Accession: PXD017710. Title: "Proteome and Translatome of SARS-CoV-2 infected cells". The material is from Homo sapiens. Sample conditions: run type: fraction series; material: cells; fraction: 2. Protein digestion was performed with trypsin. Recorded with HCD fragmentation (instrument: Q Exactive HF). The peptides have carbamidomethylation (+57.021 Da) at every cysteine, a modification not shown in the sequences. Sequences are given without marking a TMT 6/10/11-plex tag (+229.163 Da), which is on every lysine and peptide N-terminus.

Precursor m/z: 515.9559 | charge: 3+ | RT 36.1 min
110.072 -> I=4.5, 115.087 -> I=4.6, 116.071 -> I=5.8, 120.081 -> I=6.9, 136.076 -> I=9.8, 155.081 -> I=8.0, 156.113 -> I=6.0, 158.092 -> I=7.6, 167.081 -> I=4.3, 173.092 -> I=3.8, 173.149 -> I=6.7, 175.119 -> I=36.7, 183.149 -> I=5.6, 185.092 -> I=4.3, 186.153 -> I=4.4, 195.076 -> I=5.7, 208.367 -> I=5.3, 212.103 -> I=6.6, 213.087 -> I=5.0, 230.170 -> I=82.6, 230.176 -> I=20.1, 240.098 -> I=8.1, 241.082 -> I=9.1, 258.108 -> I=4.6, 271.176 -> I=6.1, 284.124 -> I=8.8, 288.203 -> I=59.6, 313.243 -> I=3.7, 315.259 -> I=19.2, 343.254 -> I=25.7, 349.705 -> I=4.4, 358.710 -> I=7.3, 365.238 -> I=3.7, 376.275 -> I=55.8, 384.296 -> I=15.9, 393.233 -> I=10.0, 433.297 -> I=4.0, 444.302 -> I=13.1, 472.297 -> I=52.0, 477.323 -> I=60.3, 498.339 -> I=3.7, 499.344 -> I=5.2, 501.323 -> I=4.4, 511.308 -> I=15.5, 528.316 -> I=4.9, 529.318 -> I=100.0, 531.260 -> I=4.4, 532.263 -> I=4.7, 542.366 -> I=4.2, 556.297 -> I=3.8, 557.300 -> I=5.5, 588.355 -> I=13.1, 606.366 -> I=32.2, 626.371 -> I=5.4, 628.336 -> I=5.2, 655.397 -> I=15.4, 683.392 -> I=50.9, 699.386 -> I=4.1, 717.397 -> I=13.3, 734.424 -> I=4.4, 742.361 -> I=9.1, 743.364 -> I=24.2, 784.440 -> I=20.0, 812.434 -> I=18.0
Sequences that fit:
1. LEGPGEQETK [confident]
Elemental formula: C61[13C]8H114N14[15N]2O23 | Monoisotopic mass: 1544.8452 Da | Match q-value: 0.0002 | From protein: Equilibrative nucleoside transporter 1 (SLC29A1, Q99808) | Organism: Homo sapiens | Stretches of unproven order: none
Peak annotations: b3 at 529.32; cleaved tag at 230.17; y2 at 477.32; y1 at 376.28; b2 at 472.30; b5 at 683.39; y3 at 606.37; b1 at 343.25; a6 at 784.44; a1 at 315.26; b6 at 812.43; b3-H2O at 511.31; a5 at 655.40; y4-NH3 at 717.40; a2 at 444.30; y3-H2O at 588.36; internal EGP at 284.12; internal EQ-H2O at 240.10; internal GP at 155.08; y4-H2O(2+) at 358.71; internal GPG at 212.10; b4 at 626.37; internal EQ at 258.11; y4 at 734.42; a3 at 501.32